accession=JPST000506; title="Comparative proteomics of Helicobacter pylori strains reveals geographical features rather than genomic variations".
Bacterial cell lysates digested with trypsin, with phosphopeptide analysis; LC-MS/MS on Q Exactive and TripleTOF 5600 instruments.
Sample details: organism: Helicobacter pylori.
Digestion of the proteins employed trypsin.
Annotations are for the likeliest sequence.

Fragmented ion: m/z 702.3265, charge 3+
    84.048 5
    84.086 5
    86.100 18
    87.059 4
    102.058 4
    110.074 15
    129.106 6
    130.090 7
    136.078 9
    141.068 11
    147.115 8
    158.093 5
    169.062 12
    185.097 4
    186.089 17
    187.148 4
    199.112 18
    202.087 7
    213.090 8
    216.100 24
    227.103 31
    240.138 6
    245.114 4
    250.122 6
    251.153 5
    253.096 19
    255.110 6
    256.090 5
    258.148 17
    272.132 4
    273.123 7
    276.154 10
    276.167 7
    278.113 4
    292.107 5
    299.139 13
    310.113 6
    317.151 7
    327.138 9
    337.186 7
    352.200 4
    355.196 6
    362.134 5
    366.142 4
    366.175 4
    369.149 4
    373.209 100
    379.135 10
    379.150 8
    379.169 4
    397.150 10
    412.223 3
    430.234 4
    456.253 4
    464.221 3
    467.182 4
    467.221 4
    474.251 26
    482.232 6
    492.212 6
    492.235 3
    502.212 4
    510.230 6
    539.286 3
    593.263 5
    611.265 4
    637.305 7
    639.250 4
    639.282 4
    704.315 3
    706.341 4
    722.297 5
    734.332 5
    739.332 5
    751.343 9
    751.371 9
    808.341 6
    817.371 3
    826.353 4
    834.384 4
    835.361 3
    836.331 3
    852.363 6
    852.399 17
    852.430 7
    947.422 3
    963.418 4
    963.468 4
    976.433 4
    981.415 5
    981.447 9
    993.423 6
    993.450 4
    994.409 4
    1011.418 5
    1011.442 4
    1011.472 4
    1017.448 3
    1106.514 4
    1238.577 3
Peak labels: 147.115 (y1), 276.154 (y2), 373.209 (y3), 474.251 (y4), 637.305 (y5), 751.371 (y6), 852.399 (y7), 981.447 (y8), 1238.577 (y11), 186.089 (b2), 273.123 (b3), 1011.442 (b10), 258.148 (y2-H2O), 355.196 (y3-H2O), 456.253 (y4-H2O), 734.332 (y6-NH3), 834.384 (y7-H2O), 963.418 (y8-H2O), 482.232 (y8-H2O++), 169.062 (b2-NH3), 255.110 (b3-H2O), 256.090 (b3-NH3), 993.450 (b10-H2O), 994.409 (b10-NH3), 1106.514 (b11-H2O), 158.093 (a2), 310.113 (int(HDG)), 366.175 (int(IHD)), 467.221 (int(TIHD)), 136.078 (Y immonium)
What it could be: {"ANSQTIHDGSIETNYTPEK": "99%"}
Error: -6.3 ppm
Protein: Malate:quinone oxidoreductase (mqo, O24913)
Location: 50-68
Organism: Helicobacter pylori